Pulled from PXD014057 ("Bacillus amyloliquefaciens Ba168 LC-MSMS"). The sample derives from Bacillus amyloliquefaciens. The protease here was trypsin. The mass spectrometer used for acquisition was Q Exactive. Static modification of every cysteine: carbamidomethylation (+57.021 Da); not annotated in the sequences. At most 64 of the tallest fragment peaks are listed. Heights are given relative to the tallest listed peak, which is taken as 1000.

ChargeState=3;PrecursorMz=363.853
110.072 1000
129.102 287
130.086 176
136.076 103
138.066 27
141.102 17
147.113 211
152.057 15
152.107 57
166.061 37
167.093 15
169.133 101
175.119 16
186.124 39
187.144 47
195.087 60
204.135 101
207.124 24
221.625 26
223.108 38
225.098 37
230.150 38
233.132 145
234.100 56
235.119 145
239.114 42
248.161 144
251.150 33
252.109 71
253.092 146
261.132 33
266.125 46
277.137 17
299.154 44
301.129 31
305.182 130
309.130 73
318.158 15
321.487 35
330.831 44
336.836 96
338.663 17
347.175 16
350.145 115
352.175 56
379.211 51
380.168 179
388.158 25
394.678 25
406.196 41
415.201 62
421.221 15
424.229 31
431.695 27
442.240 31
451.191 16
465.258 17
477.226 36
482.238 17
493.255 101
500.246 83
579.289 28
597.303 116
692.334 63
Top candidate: GGHGAIPHDTK
Confidence in the match: 99%
PTMs: none; Elemental formula: C46H72N16O15; Explained intensity: 67%; Bond coverage: 7 of 10; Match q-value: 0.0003; Observed mass: 1088.537 Da; Residues whose order the peaks leave open: G1-H3, H8-D9
Peak annotations:
110.072 1000 [immonium H]
129.102 287 [y1-H2O]
130.086 176 [y1-NH3]
136.076 103 [?]
138.066 27 [?]
141.102 17 [?]
147.113 211 [y1]
152.057 15 [?]
152.107 57 [?]
166.061 37 [?]
167.093 15 [int. GH-CO]
169.133 101 [?]
175.119 16 [?]
186.124 39 [?]
187.144 47 [?]
195.087 60 [int. GH]
204.135 101 [?]
207.124 24 [int. PH-CO]
221.625 26 [?]
223.108 38 [?]
225.098 37 [int. HD-CO]
230.150 38 [y2-H2O]
233.132 145 [?]
234.100 56 [b3-H2O]
235.119 145 [int. PH]
239.114 42 [?]
248.161 144 [y2]
251.150 33 [?]
252.109 71 [b3]
253.092 146 [int. HD]
261.132 33 [?]
266.125 46 [int. HGA]
277.137 17 [?]
299.154 44 [y5(2+)]
301.129 31 [?]
305.182 130 [?]
309.130 73 [b4]
318.158 15 [?]
321.487 35 [?]
330.831 44 [?]
336.836 96 [?]
338.663 17 [?]
347.175 16 [?]
350.145 115 [int. PHD]
352.175 56 [a5]
379.211 51 [int. HGAI]
380.168 179 [b5]
388.158 25 [?]
394.678 25 [?]
406.196 41 [?]
415.201 62 [?]
421.221 15 [?]
424.229 31 [?]
431.695 27 [?]
442.240 31 [?]
451.191 16 [int. PHDT]
465.258 17 [a6]
477.226 36 [?]
482.238 17 [y4-H2O]
493.255 101 [b6]
500.246 83 [y4]
579.289 28 [y5-H2O]
597.303 116 [y5]
692.334 63 [?]